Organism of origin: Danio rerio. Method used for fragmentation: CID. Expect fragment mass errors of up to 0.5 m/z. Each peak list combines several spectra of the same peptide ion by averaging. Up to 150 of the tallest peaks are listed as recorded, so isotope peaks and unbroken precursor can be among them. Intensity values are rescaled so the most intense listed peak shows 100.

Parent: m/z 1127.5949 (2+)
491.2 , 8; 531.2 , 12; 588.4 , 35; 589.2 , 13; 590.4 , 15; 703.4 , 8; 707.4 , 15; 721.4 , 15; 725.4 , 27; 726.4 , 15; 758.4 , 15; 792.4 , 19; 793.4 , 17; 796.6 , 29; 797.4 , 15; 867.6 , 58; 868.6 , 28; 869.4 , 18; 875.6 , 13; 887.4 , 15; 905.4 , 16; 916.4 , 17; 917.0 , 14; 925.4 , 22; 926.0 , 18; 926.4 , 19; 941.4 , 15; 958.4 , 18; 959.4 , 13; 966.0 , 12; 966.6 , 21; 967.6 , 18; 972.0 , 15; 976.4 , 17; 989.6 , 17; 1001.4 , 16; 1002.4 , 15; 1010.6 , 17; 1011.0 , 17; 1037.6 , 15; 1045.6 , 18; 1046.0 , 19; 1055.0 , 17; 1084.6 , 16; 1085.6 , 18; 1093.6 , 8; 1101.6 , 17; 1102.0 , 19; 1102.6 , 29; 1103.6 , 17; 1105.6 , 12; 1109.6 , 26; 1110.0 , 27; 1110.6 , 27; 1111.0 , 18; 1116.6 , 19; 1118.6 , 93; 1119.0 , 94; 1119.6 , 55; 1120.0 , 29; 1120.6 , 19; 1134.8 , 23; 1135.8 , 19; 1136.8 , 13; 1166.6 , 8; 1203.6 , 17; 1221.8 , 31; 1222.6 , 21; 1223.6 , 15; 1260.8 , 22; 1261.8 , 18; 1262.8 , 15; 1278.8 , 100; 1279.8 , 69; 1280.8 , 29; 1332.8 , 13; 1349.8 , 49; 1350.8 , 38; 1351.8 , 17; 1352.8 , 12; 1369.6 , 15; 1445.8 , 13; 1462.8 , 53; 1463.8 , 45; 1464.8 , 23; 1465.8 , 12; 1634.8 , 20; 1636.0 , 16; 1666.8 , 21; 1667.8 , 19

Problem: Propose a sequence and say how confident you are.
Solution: FSGISQGDLAGSPAVAAHGATVLK [0.99]

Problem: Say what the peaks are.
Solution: y6 = 588.4, y7 = 725.4, y7+i = 726.4, b8 = 792.4, y8 = 796.6, y8+i = 797.4, y9 = 867.6, y9+i = 868.6, b9 = 905.4, y10 = 966.6, b10 = 976.4, y22^2 = 1010.6, y11 = 1037.6, b12-H2O = 1102.6, precursor-H2O^2 = 1119.0, y12 = 1134.8, y12+i = 1135.8, y13 = 1221.8, y14-H2O = 1260.8, y14 = 1278.8, y14+i = 1279.8, y15-NH3 = 1332.8, y15 = 1349.8, y15+i = 1350.8, y16 = 1462.8, y16+i = 1463.8, b18 = 1666.8, b18+i = 1667.8